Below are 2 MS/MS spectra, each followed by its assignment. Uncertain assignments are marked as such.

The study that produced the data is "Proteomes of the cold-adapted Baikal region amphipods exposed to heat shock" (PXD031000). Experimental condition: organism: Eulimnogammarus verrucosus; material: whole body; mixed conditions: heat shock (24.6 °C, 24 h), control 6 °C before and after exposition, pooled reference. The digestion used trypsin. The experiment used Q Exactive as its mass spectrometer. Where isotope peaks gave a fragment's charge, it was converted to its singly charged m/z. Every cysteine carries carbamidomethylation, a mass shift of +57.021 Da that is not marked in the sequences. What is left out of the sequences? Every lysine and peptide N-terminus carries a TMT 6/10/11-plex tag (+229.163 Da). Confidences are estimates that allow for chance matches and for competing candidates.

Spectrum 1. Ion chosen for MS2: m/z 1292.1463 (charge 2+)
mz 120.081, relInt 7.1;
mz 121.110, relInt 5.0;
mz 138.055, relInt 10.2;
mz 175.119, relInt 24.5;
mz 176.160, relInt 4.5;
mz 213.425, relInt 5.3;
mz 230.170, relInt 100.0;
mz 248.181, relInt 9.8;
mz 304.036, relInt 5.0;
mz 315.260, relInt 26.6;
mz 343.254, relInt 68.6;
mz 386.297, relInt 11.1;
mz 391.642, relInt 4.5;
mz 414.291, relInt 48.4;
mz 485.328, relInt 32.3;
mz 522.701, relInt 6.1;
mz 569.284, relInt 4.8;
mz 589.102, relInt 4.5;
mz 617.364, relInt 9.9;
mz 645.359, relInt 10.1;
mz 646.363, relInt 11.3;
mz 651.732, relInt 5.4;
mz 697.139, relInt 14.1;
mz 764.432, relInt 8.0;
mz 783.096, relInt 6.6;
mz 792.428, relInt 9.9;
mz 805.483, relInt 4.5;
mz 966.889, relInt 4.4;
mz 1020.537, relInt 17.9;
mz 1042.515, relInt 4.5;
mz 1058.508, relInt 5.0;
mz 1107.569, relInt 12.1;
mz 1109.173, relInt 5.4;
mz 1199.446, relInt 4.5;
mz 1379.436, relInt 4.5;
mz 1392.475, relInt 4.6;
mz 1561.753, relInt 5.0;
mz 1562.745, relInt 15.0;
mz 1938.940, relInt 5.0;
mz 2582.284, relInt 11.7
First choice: LAACFLDSMATLGMAAYGYGIR selected as M+2 (90%)
Calculated monoisotopic mass: 2580.2742 Da | Matched intensity: 76% | Bonds covered: 9 of 21
Fragment ions: 230.170 intact tag | 343.254 b1 | 414.291 b2 | 485.328 b3 | 315.260 a1 | 175.119 y1 | 1020.537 b7 | 1562.745 y15 13C | 1107.569 b8 | 646.363 b4 13C | 386.297 a2 | 645.359 b4 | 792.428 b5 | 617.364 a4 | 764.432 a5 | 120.081 immonium F | 1561.753 y15 | 1058.508 y10

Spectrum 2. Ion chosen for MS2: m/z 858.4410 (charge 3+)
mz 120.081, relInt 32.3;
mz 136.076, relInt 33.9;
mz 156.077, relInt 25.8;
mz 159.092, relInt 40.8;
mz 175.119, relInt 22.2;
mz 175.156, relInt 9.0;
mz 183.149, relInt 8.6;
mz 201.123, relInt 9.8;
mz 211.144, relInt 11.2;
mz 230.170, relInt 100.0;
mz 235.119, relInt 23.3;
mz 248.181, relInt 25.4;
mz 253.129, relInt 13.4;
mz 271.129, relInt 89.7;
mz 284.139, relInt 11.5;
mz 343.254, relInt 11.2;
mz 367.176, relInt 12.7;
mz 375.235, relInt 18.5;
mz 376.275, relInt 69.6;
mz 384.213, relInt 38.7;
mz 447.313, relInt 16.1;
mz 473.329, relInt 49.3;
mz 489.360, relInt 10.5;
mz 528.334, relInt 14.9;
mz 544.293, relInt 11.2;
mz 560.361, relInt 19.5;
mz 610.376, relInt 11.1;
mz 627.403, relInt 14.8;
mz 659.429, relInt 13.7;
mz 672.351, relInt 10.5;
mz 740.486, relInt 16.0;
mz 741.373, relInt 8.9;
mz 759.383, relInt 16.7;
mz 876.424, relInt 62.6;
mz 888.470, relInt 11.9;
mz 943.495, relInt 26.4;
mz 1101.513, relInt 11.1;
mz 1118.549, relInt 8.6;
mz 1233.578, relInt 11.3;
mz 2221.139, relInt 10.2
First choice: NIEELDYAWDN(+0.98)VTGLYAK (40%)
Fragment ions: 230.170 intact tag | 376.275 y1 | 159.092 immonium W | 136.076 immonium Y | 943.495 b6 | 447.313 y2 | 610.376 y3